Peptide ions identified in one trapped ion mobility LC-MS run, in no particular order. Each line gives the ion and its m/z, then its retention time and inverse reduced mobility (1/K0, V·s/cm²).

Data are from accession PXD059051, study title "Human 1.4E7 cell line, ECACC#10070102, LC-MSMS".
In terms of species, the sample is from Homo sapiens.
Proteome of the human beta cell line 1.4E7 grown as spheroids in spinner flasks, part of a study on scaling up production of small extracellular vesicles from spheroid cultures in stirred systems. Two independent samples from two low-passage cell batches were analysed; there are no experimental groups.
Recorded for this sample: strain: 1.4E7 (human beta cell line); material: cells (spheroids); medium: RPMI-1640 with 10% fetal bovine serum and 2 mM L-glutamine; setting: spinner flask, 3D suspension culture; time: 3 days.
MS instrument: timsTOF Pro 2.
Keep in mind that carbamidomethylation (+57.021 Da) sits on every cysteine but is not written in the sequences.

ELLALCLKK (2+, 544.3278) RT 26.6 min; 1/K0 = 0.877
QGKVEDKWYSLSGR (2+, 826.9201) RT 18.3 min; 1/K0 = 1.043
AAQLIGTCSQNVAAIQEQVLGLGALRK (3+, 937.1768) RT 40.0 min; 1/K0 = 1.137
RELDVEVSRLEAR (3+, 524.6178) RT 20.0 min; 1/K0 = 0.840
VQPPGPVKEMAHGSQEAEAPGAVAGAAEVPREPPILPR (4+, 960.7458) RT 28.8 min; 1/K0 = 1.165
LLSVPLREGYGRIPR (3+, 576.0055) RT 25.9 min; 1/K0 = 0.848
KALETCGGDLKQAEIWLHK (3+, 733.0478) RT 27.1 min; 1/K0 = 0.955
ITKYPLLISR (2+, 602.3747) RT 25.1 min; 1/K0 = 0.938
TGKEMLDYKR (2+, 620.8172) RT 9.0 min; 1/K0 = 0.913
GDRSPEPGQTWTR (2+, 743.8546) RT 11.3 min; 1/K0 = 0.942
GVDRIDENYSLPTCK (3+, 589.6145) RT 20.9 min; 1/K0 = 0.830
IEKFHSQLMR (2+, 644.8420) RT 12.6 min; 1/K0 = 0.949
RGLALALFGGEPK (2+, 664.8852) RT 33.2 min; 1/K0 = 0.977
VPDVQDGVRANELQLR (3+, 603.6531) RT 24.7 min; 1/K0 = 0.834
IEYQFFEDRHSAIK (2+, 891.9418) RT 24.3 min; 1/K0 = 1.077
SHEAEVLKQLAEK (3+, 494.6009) RT 19.7 min; 1/K0 = 0.784
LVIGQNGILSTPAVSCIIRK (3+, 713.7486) RT 35.6 min; 1/K0 = 1.004
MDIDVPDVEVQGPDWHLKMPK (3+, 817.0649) RT 35.4 min; 1/K0 = 0.925
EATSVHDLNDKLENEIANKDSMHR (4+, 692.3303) RT 22.6 min; 1/K0 = 0.901
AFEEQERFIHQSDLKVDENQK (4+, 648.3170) RT 21.4 min; 1/K0 = 0.871
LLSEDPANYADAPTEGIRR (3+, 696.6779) RT 24.1 min; 1/K0 = 0.944